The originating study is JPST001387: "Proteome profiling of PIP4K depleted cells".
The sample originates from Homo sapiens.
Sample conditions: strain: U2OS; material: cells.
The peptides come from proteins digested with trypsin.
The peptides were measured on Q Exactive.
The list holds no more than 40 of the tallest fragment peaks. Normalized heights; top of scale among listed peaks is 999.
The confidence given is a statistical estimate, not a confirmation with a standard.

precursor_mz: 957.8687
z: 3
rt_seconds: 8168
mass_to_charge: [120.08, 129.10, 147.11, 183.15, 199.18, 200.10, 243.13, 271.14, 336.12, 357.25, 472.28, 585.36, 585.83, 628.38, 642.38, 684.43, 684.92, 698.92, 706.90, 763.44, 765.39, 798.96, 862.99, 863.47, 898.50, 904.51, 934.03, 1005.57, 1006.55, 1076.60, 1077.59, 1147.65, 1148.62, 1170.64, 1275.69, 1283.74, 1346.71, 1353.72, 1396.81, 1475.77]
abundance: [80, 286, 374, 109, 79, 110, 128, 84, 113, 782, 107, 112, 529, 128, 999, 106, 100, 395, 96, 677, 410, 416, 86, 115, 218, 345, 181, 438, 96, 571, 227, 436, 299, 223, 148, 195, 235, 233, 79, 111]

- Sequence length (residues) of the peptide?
  The peptide is 27 residues long.

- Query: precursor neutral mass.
  Using (m/z − 1.00728) × 3, the mass is 2870.584 Da.

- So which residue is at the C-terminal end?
  Lysine (K).

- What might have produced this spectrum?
  - KGIIRPGTAFELLEAQAATGYVIDPIK [99%]

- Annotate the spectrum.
  imm. F = 120.08 | y1-H2O = 129.10 | y1 = 147.11 | internal AQ = 200.10 | internal EL = 243.13 | internal AQA = 271.14 | y3 = 357.25 | y4 = 472.28 | y5 = 585.36 | b11++ = 585.83 | b12++ = 642.38 | y6 = 684.43 | b13++ = 698.92 | b14++ = 763.44 | b15++ = 798.96 | b16++ = 862.99 | b17++ = 898.50 | y8 = 904.51 | b18++ = 934.03 | y9 = 1005.57 | y10 = 1076.60 | y11 = 1147.65 | y12 = 1275.69 | b12 = 1283.74 | y14 = 1475.77

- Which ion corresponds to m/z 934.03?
  m/z: 934.03 | Ion: b18++ | Description: the first 18 residues (KGIIRPGTAFELLEAQAA), charge 2+

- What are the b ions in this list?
  b11, b12, b13, b14, b15, b16, b17 and b18.

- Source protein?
  Plectin (PLEC, Q15149), residues 4092 to 4118.